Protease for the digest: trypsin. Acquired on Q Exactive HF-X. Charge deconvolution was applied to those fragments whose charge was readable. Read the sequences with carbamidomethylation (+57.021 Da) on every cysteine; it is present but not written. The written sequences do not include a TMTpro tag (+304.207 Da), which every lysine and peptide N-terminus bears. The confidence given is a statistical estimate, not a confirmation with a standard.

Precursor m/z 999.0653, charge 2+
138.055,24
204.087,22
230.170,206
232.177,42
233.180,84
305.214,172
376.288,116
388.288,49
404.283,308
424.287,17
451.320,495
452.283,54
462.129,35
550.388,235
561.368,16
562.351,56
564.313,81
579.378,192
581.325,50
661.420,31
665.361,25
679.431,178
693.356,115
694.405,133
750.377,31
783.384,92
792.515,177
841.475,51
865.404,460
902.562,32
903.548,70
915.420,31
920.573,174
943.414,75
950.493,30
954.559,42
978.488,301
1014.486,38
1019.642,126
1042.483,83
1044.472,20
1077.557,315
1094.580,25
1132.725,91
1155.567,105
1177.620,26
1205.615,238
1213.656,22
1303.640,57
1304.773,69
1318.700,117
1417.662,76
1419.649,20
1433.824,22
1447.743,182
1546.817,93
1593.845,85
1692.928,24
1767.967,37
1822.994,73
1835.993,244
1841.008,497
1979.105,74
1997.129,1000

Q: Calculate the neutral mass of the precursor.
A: With 1.00728 as the proton mass, (m/z − 1.00728) × 2 = 1996.116 Da.

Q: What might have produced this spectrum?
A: VCEGDIVQLEVK
How sure: very high

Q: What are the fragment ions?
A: 305.214 tag ion | 376.288 a1+ | 404.283 b1+ | 451.320 y1+ | 462.129 int CEGD | 550.388 y2+ | 564.313 b2+ | 661.420 y3-H2O+ | 665.361 a3+ | 679.431 y3+ | 693.356 b3+ | 750.377 b4+ | 792.515 y4+ | 865.404 b5+ | 902.562 y5-H2O+ | 903.548 y5-NH3+ | 920.573 y5+ | 950.493 a6+ | 978.488 b6+ | 1019.642 y6+ | 1077.557 b7+ | 1132.725 y7+ | 1177.620 a8+ | 1205.615 b8+ | 1304.773 y9+ | 1318.700 b9+ | 1433.824 y10+ | 1447.743 b10+ | 1546.817 b11+ | 1593.845 y11+ | 1997.129 parent+